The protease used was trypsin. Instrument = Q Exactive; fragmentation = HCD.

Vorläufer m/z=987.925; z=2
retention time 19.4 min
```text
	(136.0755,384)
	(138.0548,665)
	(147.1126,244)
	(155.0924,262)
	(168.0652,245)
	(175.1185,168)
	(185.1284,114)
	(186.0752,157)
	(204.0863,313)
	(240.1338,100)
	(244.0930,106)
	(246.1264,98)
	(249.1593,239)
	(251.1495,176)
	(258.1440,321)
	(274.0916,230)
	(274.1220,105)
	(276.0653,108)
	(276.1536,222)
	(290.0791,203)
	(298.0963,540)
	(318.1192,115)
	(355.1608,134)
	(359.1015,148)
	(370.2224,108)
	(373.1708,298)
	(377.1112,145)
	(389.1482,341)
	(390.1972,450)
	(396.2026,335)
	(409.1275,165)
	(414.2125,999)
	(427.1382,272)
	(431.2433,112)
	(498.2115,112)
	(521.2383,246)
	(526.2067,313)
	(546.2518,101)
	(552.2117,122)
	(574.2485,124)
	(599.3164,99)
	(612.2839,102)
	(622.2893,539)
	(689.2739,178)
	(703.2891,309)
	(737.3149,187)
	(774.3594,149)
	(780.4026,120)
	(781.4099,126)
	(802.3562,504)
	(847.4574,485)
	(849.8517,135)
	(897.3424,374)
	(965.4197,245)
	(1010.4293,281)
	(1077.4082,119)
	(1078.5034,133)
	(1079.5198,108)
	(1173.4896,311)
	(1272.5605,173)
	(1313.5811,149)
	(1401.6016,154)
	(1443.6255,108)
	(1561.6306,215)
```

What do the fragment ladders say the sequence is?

A neutral mass of 1973.835 Da follows from the precursor at m/z 987.925 with charge 2+.

The y ladder begins at 19.018 (water plus a proton) and is read from the C-terminus:
y1 147.1126: +128.0948 = K
y2 276.1536: +129.0410 = E
y3 390.1972: +114.0436 = N
y4 521.2383: +131.0411 = M
y5 622.2893: +101.0510 = T
y6 737.3149: +115.0256 = D
y7 897.3424: +160.0275 = C(+57.02)
y8 1010.4293: +113.0869 = L/I
y9 1173.4896: +163.0603 = Y
y10 1272.5605: +99.0709 = V
y11 1401.6016: +129.0411 = E
y12 1561.6306: +160.0290 = C(+57.02)
From the end of the y ladder to the whole peptide (MH+): 413.21 = a gap of unknown composition

b series, reading in from the N-terminus, initial value a proton (1.007):
b(n) 414.2125: +413.2052 = a gap of unknown composition
b(n) 574.2485: +160.0360 = C(+57.02)
b(n) 703.2891: +129.0406 = E
b(n) 802.3562: +99.0671 = V
b(n) 965.4197: +163.0635 = Y
b(n) 1078.5034: +113.0837 = L/I

From these steps alone: {413.2052}C(+57.02)EVYLC(+57.02)DTMNEK. L is written for L/I.

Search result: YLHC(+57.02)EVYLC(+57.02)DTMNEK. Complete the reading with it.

Gap 413.2052 -> YLH (413.206)
The whole peptide comes to 1973.832 Da, against 1973.835 measured.

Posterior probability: 0.99
Annotation: 136.0755 is immonium Y; 147.1126 is y1+; 244.0930 is NE internal; 246.1264 is LC(+57.02)-CO internal; 249.1593 is a2+; 251.1495 is LH internal; 258.1440 is y2-H2O+; 274.1220 is LC(+57.02) internal; 276.0653 is C(+57.02)D internal; 276.1536 is y2+; 290.0791 is C(+57.02)E internal; 298.0963 is HC(+57.02) internal; 359.1015 is C(+57.02)DT-H2O internal; 373.1708 is y3-NH3+; 377.1112 is C(+57.02)DT internal; 389.1482 is C(+57.02)EV internal; 390.1972 is y3+; 396.2026 is b3-H2O+; 409.1275 is HC(+57.02)E-H2O internal; 414.2125 is b3+; 427.1382 is HC(+57.02)E internal; 521.2383 is y4+; 526.2067 is HC(+57.02)EV internal; 546.2518 is a4+; 552.2117 is C(+57.02)EVY internal; 574.2485 is b4+; 622.2893 is y5+; 703.2891 is b5+; 737.3149 is y6+; 774.3594 is a6+; 802.3562 is b6+; 849.8517 is y13++; 897.3424 is y7+; 965.4197 is b7+; 1010.4293 is y8+; 1078.5034 is b8+; 1173.4896 is y9+; 1272.5605 is y10+; 1401.6016 is y11+; 1561.6306 is y12+